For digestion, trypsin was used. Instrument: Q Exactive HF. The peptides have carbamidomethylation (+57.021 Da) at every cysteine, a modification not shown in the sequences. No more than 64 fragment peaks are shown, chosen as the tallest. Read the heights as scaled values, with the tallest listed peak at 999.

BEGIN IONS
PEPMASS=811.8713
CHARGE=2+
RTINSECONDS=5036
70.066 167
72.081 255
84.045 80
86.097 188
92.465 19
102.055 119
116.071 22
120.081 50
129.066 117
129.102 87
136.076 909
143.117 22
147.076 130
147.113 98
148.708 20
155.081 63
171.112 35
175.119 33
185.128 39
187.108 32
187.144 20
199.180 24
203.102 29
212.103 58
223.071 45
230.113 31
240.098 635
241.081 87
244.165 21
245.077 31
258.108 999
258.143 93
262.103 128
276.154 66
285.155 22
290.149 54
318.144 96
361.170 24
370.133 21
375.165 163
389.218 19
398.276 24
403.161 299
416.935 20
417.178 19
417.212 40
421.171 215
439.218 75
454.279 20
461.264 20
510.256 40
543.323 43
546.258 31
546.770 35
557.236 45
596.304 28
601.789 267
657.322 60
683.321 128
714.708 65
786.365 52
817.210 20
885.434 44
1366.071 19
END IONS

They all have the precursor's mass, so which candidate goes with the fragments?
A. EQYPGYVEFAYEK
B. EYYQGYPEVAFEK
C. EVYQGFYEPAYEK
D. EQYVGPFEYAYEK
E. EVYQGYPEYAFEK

Candidate A: EQYPGYVEFAYEK. The number of matched b and y ions is 11 for A, 2 for B, 4 for C, 8 for D and 4 for E.

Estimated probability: 99%
Ion assignments:
70.066,immonium P
72.081,immonium V
84.045,immonium E-H2O
102.055,a1
120.081,immonium F
129.102,y1-H2O
136.076,immonium Y
147.113,y1
155.081,int PG
230.113,a2
240.098,b2-H2O
241.081,b2-NH3
258.108,b2
258.143,y2-H2O
276.154,y2
318.144,int YPG
403.161,b3-H2O
417.212,int PGYV
421.171,b3
439.218,y3
510.256,y4
546.258,int PGYVE
557.236,b5-H2O
601.789,y10++
657.322,y5
683.321,y11++
786.365,y6
885.434,y7